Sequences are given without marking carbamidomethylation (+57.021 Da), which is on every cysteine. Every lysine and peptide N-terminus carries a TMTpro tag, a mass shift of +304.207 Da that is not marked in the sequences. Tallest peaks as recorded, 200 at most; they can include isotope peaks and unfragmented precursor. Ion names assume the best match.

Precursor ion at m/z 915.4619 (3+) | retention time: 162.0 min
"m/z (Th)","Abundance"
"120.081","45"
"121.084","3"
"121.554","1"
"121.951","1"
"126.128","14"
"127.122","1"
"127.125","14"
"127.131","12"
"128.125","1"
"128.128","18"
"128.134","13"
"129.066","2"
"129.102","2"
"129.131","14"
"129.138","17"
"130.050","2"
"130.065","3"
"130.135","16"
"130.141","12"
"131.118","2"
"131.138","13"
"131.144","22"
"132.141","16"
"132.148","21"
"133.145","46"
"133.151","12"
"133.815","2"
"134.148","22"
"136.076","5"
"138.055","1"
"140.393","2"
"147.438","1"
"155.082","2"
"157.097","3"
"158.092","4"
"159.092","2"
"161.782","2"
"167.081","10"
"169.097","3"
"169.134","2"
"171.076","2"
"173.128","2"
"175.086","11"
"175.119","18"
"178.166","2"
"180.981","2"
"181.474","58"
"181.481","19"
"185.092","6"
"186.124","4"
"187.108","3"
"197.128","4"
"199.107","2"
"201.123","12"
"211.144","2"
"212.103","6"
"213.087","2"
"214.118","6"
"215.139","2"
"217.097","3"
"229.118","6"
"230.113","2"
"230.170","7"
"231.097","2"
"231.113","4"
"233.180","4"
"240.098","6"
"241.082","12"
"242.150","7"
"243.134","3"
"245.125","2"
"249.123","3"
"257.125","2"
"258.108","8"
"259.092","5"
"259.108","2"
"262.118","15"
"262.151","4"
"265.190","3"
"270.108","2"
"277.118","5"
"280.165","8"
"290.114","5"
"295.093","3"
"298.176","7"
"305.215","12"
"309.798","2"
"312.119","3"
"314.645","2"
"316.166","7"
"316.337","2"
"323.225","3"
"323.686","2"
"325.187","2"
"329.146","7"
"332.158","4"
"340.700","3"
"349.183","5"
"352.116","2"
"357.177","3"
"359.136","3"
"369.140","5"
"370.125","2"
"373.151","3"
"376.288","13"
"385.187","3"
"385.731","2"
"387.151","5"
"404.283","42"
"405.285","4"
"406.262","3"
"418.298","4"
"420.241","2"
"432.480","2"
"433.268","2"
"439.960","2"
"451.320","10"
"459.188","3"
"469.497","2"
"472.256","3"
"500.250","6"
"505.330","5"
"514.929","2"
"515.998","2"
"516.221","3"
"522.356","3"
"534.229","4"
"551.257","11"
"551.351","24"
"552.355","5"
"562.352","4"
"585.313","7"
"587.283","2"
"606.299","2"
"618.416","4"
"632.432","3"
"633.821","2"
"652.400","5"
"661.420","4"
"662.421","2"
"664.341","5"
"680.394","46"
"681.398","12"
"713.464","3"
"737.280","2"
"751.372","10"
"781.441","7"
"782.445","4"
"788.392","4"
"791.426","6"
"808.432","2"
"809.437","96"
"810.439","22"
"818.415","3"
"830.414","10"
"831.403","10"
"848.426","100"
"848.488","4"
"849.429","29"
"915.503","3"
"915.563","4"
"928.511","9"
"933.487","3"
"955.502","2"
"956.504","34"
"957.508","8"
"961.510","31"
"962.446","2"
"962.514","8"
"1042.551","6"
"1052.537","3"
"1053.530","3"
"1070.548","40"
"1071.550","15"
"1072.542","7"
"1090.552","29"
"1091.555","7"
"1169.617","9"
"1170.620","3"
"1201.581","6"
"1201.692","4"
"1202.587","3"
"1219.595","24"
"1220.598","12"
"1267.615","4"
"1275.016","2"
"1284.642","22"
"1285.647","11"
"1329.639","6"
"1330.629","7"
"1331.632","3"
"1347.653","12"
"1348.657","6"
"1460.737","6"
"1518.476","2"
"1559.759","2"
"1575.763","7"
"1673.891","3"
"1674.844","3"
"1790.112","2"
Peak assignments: 120.081 imm F, 121.084 imm F 13C, 126.128 reporter, 127.122 reporter, 127.125 reporter, 127.131 reporter, 128.125 reporter, 128.128 reporter, 128.134 reporter, 129.131 reporter, 129.138 reporter, 130.135 reporter, 130.141 reporter, 131.138 reporter, 131.144 reporter, 132.141 reporter, 132.148 reporter, 133.145 reporter, 133.151 reporter, 134.148 reporter, 157.097 int PS-28, 158.092 y1-17, 159.092 imm W, 167.081 int PS-18, 173.128 int SL-28, 175.119 y1, 185.092 int PS, 186.124 int NV-28, 201.123 int SL, 211.144 int LP, 214.118 int NV, 215.139 int EL-28, 229.118 int DL, 230.113 int QE-28, 231.097 int EE-28, 240.098 int QE-18, 241.082 int EE-18, 242.150 int LQ, 243.134 int EL, 245.125 y2-17, 249.123 int FE-28, 258.108 int QE, 259.092 int EE, 259.108 int FE-18, 262.118 int FN, 262.151 y2, 277.118 int FE, 280.165 int LPS-18, 290.114 int W[+15.9949]S, 298.176 int LPS, 305.215 intact tag, 316.166 int LW[+15.9949], 329.146 int NVD, 332.158 y3-17, 349.183 y3, 357.177 int DLQ, 369.140 int QEE-18, 376.288 a1, 387.151 int QEE, 404.283 b1, 405.285 b1 13C, 472.256 y8-18^2, 500.250 int PSLW[+15.9949], 534.229 y4-17, 551.257 y4, 551.351 b2, 552.355 b2 13C, 587.283 int PSLW[+15.9949]S, 652.400 a3, 664.341 y5, 680.394 b3, 681.398 b3 13C, 751.372 y6, 781.441 a4, 782.445 a4 13C, 788.392 y13^2, 791.426 b4-18, 809.437 b4, 810.439 b4 13C, 830.414 y7-18, 831.403 y7-17, 848.426 y7, 849.429 y7 13C, 928.511 a5, 956.504 b5, 957.508 b5 13C, 961.510 y8, 962.514 y8 13C, 1042.551 a6, 1052.537 b6-18, 1053.530 b6-17, 1070.548 b6, 1071.550 b6 13C, 1090.552 y9, 1091.555 y9 13C, 1169.617 b7, 1170.620 b7 13C, 1201.581 y10-18, 1202.587 y10-18 13C, 1219.595 y10, 1220.598 y10 13C, 1267.615 b8-17, 1284.642 b8, 1285.647 b8 13C, 1329.639 y11-18, 1330.629 y11-17, 1331.632 y11-17 13C, 1347.653 y11, 1348.657 y11 13C, 1460.737 y12, 1575.763 y13, 1674.844 y14
Putative peptide: VFEEFNVDLQEELPSLW[+15.9949]SSR, probability 0.90
Modified residues: oxidation on W17 | Chemical formula: C118[13C]7H187N27[15N]2O40 | Monoisotopic mass: 2743.3666 Da | Error: -1.0 ppm | Bond coverage: 19 of 19 | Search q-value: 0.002 | Measured neutral mass: 2743.364 Da | Order taken from the database: none

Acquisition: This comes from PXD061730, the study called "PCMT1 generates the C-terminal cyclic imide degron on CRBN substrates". The study covers Homo sapiens and Mus musculus. Recorded for this sample: run type: fraction series; material: hippocampus; tmt channels: wild type and Crbn knockout mice (4 each); fraction: 10. Enzyme used for proteolysis: trypsin. The fragmentation method was HCD, and the measurements were made on Orbitrap Eclipse.